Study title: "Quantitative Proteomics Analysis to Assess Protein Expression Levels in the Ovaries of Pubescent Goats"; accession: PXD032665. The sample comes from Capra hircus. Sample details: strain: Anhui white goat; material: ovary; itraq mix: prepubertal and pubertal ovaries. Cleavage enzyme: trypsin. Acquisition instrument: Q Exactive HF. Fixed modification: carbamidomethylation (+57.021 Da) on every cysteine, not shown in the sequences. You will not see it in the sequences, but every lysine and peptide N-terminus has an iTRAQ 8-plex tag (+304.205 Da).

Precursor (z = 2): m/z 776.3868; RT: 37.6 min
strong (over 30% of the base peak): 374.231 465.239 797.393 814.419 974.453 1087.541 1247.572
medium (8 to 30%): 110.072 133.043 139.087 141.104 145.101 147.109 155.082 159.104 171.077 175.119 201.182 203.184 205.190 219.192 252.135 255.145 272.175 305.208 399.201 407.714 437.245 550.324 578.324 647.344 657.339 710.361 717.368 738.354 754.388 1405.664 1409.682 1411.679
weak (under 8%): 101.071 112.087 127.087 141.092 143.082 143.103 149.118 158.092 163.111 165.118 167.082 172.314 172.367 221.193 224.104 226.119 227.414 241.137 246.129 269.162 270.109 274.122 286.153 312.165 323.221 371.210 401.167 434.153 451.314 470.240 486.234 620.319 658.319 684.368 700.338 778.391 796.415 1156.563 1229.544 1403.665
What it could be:
1. CLCPPGFSGPR 99%
Modified residues: only the fixed ones
Theoretical neutral mass: 1550.7641 Da
Error: -3.2 ppm
Matched intensity: 48%
Backbone bonds with an ion: 7 of 10
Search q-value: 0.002
Stretches of unproven order: G6-G9
Peak assignments: {"112.09": "Imm-R-NH3", "127.09": "int(PG-CO)", "133.04": "Imm-C(cam)", "155.08": "int(PG)", "158.09": "y1-NH3", "175.12": "y1", "246.13": "int(LC-CO)", "252.14": "int(PPG)", "255.15": "y2-NH3", "272.18": "y2", "274.12": "int(LC)", "312.17": "y3-NH3", "399.20": "y4-NH3", "407.71": "y8(2+)", "437.25": "a1", "465.24": "b1", "486.23": "int(PPGFS)", "550.32": "a2", "578.32": "b2", "620.32": "y6", "700.34": "y7-NH3", "710.36": "a3", "717.37": "y7", "738.35": "b3", "796.42": "y8-H2O", "797.39": "y8-NH3", "814.42": "y8", "974.45": "y9", "1087.54": "y10"}